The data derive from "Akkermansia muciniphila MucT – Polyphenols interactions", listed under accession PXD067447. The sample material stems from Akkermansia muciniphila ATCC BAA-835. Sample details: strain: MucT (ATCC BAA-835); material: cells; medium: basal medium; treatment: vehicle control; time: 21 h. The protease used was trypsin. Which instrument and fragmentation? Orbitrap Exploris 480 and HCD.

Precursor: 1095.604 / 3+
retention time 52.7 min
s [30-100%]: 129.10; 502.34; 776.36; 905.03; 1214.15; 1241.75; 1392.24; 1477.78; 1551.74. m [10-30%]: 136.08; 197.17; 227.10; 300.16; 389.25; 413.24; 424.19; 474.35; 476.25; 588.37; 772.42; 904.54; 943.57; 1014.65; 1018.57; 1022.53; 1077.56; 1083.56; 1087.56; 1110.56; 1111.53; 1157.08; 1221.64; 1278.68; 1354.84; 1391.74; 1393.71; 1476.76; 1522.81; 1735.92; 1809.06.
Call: KIFIPMLGDDSASTPEVQLNLAELIAKEIK isolated at M+1, probability 0.35; alternatively KIFIPMLGDDSASTPEVQ[Deamidated]LNLAELIAKEIK, probability 0.20; alternatively anything else, probability 0.45
A deamidated peptide is hard to tell from a heavier isotope of the unmodified one.
Peak annotations under the best match: 129.10 = y1-H2O, 389.25 = b3, 474.35 = a4, 502.34 = b4, 588.37 = y5, 904.54 = y16++, 905.03 = y16++ isotope, 943.57 = y8, 1241.75 = y11, 1354.84 = y12, 1391.74 = y26++, 1392.24 = y26++ isotope, 1476.76 = b14